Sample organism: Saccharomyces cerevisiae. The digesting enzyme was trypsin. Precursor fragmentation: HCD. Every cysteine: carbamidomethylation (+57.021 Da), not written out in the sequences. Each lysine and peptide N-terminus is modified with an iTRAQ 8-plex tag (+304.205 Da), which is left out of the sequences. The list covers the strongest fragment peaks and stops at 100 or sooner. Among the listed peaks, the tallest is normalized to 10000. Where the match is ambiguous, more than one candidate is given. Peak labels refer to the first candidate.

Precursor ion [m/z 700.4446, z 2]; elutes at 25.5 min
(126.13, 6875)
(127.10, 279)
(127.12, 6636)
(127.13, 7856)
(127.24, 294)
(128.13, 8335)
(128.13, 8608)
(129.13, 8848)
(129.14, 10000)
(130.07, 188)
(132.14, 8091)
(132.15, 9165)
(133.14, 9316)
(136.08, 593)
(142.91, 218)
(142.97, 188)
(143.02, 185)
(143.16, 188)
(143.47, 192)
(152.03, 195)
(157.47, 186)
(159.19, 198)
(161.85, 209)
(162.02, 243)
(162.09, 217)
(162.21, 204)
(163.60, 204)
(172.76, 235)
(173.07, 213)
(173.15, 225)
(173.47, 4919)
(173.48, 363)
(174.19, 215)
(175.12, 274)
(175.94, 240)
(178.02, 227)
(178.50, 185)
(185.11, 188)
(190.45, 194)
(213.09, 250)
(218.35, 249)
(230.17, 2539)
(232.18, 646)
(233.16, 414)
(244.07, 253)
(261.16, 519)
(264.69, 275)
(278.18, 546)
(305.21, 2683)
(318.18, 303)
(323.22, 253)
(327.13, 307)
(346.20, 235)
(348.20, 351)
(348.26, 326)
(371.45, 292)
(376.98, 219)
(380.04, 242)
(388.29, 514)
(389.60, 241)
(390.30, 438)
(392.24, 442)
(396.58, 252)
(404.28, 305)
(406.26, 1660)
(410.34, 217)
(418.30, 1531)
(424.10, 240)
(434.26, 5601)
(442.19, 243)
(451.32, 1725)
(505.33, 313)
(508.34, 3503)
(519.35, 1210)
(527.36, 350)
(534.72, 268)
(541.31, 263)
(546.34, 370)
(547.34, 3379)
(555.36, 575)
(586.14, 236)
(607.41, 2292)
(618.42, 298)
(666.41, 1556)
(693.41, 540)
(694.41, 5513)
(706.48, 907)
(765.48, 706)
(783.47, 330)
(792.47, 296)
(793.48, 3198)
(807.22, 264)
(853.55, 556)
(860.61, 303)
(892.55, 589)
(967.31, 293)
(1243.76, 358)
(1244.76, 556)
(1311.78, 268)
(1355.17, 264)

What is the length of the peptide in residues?
A total of 7 residues.

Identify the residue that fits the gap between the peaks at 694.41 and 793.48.
A gap of 99.07 fits valine (V), residue mass 99.07.

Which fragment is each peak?
451.32 is y1 +K, 508.34 is y2 +G, 607.41 is y3 +V, 706.48 is y4 +V, 853.55 is y5 +F, 434.26 is b1 +E, 547.34 is b2 +L, 694.41 is b3 +F, 793.48 is b4 +V, 892.55 is b5 +V, 406.26 is a1, 519.35 is a2, 666.41 is a3, 765.48 is a4, 305.21 is tag ion

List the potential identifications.
ELFVVGK (prob. 0.90)